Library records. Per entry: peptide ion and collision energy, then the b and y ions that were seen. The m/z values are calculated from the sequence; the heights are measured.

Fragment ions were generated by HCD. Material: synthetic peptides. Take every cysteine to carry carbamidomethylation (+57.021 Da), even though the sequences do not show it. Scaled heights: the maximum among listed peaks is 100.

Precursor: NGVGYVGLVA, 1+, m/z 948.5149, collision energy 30
<peaks>
> mass:172.072; intensity:43; annotation:b2
> mass:189.123; intensity:26; annotation:y2
> mass:271.140; intensity:100; annotation:b3
> mass:328.162; intensity:71; annotation:b4
> mass:491.225; intensity:53; annotation:b5
> mass:590.293; intensity:26; annotation:b6
> mass:647.315; intensity:16; annotation:b7
> mass:760.399; intensity:32; annotation:b8
</peaks>

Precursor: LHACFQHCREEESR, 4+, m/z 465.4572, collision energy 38
<peaks>
> mass:175.119; intensity:42; annotation:y1
> mass:251.150; intensity:66; annotation:b2
> mass:262.151; intensity:91; annotation:y2
> mass:322.187; intensity:18; annotation:b3
> mass:368.161; intensity:19; annotation:y8+++
> mass:391.194; intensity:21; annotation:y3
> mass:403.194; intensity:14; annotation:y6++
> mass:482.218; intensity:13; annotation:b4
> mass:483.209; intensity:86; annotation:y7++
> mass:513.214; intensity:10; annotation:y11+++
> mass:520.236; intensity:17; annotation:y4
> mass:533.226; intensity:10; annotation:b12+++
> mass:536.893; intensity:6; annotation:y12+++
> mass:551.738; intensity:100; annotation:y8++
> mass:582.579; intensity:11; annotation:y13+++
> mass:615.768; intensity:33; annotation:y9++
> mass:629.286; intensity:3; annotation:b5
> mass:649.279; intensity:15; annotation:y5
> mass:689.302; intensity:62; annotation:y10++
> mass:757.345; intensity:2; annotation:b6
> mass:769.317; intensity:27; annotation:y11++
> mass:804.836; intensity:24; annotation:y12++
</peaks>

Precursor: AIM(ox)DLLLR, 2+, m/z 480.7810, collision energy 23
<peaks>
> mass:175.119; intensity:4; annotation:y1
> mass:185.128; intensity:30; annotation:b2
> mass:288.203; intensity:8; annotation:y2
> mass:332.164; intensity:13; annotation:b3
> mass:388.720; intensity:34; annotation:y6++
> mass:401.287; intensity:13; annotation:y3
> mass:445.262; intensity:15; annotation:y7++
> mass:447.191; intensity:4; annotation:b4
> mass:514.371; intensity:7; annotation:y4
> mass:560.275; intensity:5; annotation:b5
> mass:629.398; intensity:40; annotation:y5
> mass:673.359; intensity:3; annotation:b6
> mass:776.433; intensity:100; annotation:y6
> mass:786.443; intensity:2; annotation:b7
</peaks>

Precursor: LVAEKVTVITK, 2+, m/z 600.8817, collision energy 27
<peaks>
> mass:147.113; intensity:19; annotation:y1
> mass:213.160; intensity:43; annotation:b2
> mass:248.160; intensity:35; annotation:y2
> mass:284.197; intensity:13; annotation:b3
> mass:361.245; intensity:7; annotation:y3
> mass:394.766; intensity:48; annotation:y7++
> mass:413.239; intensity:11; annotation:b4
> mass:420.763; intensity:14; annotation:b8++
> mass:459.287; intensity:11; annotation:y8++
> mass:460.313; intensity:14; annotation:y4
> mass:494.806; intensity:96; annotation:y9++
> mass:541.334; intensity:6; annotation:b5
> mass:544.340; intensity:35; annotation:y10++
> mass:561.361; intensity:12; annotation:y5
> mass:640.403; intensity:9; annotation:b6
> mass:660.429; intensity:30; annotation:y6
> mass:741.451; intensity:15; annotation:b7
> mass:788.524; intensity:26; annotation:y7
> mass:840.519; intensity:13; annotation:b8
> mass:917.567; intensity:24; annotation:y8
> mass:953.603; intensity:16; annotation:b9
> mass:988.604; intensity:100; annotation:y9
> mass:1087.672; intensity:3; annotation:y10
</peaks>